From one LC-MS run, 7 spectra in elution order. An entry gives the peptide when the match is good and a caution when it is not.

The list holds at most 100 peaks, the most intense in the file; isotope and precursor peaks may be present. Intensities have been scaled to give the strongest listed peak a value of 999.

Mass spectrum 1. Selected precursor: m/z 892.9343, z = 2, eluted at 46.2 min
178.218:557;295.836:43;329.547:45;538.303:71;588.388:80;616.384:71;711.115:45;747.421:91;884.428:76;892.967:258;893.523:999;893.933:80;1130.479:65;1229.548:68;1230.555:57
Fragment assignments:
538.303 → b6-H2O
884.428 → precursor-NH3++
1130.479 → y8
1229.548 → y9
1230.555 → y9 isotope
Peptide call: VAASNIVQMK[GG]DDHDK (prob. 55%)

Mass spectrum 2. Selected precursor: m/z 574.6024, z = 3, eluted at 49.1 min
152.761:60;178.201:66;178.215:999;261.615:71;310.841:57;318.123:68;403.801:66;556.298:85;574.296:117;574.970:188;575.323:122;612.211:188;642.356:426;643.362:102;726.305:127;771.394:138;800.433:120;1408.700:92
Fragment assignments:
612.211 → b5
642.356 → y5
643.362 → y5 isotope
771.394 → y6
Peptide call: [Acetyl]-MEGHDPK[GG]EPEQLR (prob. 90%)

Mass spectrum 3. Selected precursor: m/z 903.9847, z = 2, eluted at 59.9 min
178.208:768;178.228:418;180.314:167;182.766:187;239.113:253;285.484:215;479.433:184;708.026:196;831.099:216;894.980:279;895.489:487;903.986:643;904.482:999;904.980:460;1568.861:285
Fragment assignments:
239.113 → b2
894.980 → precursor-H2O++
895.489 → precursor-NH3++
903.986 → precursor++
904.482 → precursor++ isotope
904.980 → precursor++ 2nd isotope
1568.861 → y12
Peptide call: HTLNQIDSVK[GG]VWPR (prob. 60%)

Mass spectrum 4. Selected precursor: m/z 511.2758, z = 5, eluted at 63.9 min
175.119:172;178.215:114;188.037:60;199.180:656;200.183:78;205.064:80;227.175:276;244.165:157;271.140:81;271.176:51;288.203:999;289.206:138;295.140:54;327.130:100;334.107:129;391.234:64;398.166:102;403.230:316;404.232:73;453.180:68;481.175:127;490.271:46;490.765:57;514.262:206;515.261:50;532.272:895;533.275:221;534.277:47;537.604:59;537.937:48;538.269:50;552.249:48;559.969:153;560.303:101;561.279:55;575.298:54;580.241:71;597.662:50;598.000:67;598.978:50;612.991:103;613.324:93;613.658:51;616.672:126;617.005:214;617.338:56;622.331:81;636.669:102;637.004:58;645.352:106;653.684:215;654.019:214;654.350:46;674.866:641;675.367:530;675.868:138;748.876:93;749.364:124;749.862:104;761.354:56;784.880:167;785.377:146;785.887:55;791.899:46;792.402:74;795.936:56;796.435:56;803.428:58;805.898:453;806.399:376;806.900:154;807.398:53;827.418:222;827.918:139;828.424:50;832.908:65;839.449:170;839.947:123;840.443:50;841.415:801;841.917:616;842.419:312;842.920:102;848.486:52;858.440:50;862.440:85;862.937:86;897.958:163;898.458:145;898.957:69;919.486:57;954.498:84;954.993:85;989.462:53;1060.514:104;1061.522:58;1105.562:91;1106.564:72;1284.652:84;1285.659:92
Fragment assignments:
175.119 → y1
199.180 → a2
200.183 → a2 isotope
227.175 → b2
271.176 → y2-NH3
288.203 → y2
289.206 → y2 isotope
327.130 → int. PDN
398.166 → int. PDNA
403.230 → y3
404.232 → y3 isotope
514.262 → y4-H2O
515.261 → y4-H2O isotope
532.272 → y4
533.275 → y4 isotope
534.277 → y4 2nd isotope
612.991 → b15+++
613.324 → b15+++ isotope
613.658 → b15+++ 2nd isotope
622.331 → int. IK[GG]EH
636.669 → b16+++
637.004 → b16+++ isotope
645.352 → y5
795.936 → b13-NH3++
796.435 → b13-NH3++ isotope
954.498 → b16++
954.993 → b16++ isotope
Peptide call: IIIK[GG]EHPVIESHPDNALEDLR (prob. 99%)

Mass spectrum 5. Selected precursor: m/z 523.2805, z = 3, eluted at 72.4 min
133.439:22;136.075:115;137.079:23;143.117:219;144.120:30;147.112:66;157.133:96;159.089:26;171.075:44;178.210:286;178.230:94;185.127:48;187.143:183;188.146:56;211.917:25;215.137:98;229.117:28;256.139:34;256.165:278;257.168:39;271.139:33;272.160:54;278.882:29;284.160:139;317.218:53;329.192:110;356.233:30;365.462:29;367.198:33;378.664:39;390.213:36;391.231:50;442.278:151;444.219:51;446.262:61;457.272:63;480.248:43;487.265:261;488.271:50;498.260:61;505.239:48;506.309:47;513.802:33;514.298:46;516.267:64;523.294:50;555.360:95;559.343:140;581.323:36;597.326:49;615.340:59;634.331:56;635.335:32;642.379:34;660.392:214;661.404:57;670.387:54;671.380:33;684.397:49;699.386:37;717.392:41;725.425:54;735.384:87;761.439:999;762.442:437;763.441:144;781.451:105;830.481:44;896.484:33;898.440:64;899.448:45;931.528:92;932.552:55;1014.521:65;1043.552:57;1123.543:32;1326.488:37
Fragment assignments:
136.075 → Imm-Y
137.079 → Imm-Y isotope
147.112 → y1
159.089 → Imm-W
390.213 → y3
444.219 → b3
487.265 → y4
488.271 → y4 isotope
634.331 → y5
635.335 → y5 isotope
670.387 → b5
735.384 → y6
898.440 → y7
899.448 → y7 isotope
Peptide call: SNK[GG]LLYTFPGWK (prob. 90%)

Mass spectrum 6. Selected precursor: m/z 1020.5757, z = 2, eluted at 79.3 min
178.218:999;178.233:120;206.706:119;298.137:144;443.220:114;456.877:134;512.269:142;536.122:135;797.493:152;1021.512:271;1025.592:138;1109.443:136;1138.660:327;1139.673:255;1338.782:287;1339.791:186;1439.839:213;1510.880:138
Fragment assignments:
298.137 → b3-H2O
512.269 → b5-H2O
797.493 → y6
1025.592 → y8
1138.660 → y9
1338.782 → y11
1339.791 → y11 isotope
1439.839 → y12
1510.880 → y13
Peptide call: ESVLTATSILNNPIVK[GG]AR (prob. 90%)

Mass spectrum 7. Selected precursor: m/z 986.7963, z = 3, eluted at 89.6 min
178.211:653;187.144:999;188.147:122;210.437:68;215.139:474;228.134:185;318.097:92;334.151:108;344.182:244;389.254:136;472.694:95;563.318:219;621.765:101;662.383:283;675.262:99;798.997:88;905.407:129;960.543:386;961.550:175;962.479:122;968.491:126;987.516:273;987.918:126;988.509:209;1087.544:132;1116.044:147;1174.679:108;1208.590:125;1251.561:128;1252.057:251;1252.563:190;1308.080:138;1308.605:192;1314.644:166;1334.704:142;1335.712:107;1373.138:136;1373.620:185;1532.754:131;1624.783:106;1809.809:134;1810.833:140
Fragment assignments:
187.144 → a2
188.147 → a2 isotope
215.139 → b2
344.182 → b3
389.254 → y2
563.318 → y4
662.383 → y5
960.543 → y8
961.550 → y8 isotope
1174.679 → y10
1251.561 → y21++
1252.057 → y21++ isotope
1252.563 → y21++ 2nd isotope
1308.080 → y22++
1334.704 → y11
1335.712 → y11 isotope
Peptide call: TIELSDDDFLGEC[Carbamidomethyl]EC[Carbamidomethyl]TLGQIVSSK[GG]K (prob. 80%) / TIELSDDDFLGEC[Carbamidomethyl]EC[Carbamidomethyl]TLGQIVSSKK[GG] (prob. 10%)

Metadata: Sample origin: Homo sapiens. The sample: strain: HEK293T; material: cells; genotype: mysterin RZ finger mutant (H4509A) overexpression; extract: K-ε-GG ubiquitin remnant peptide enrichment. The enzyme used for digestion was trypsin. The fragmentation method was HCD, and the measurements were made on Orbitrap Fusion Lumos.